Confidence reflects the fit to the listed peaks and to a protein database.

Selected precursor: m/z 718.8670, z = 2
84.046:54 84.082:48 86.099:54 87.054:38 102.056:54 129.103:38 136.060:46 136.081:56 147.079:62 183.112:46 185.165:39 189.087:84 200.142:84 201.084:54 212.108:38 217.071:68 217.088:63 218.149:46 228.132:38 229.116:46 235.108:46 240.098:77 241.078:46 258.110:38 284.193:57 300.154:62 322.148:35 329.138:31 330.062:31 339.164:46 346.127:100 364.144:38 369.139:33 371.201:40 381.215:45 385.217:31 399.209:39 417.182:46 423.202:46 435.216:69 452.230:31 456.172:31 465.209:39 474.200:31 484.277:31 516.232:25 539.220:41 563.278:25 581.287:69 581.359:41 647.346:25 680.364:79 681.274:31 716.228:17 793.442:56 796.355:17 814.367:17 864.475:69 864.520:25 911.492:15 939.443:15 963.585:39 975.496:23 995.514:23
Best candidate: SEEQVALVEAYAK [confident]
Modifications: none
Precursor error: -0.0 ppm
Ions assigned:
84.082	imm(K-NH3)
86.099	imm(L/I)
102.056	imm(E)
129.103	y1-H2O+
189.087	a2+
218.149	y2+
300.154	VEA internal
346.127	b3+
381.215	y3+
435.216	y4-NH3+
456.172	b4-H2O+
563.278	y5-H2O+
581.287	y5+
680.364	y6+
793.442	y7+
864.475	y8+

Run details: Source organism: Klebsiella pneumoniae. Bacterial proteins digested, phosphopeptides enriched, analysed by LC-MS/MS on a TripleTOF 5600. Sample conditions: extract: phosphopeptide enrichment. The proteins were cleaved with trypsin. Data were collected on TripleTOF 5600.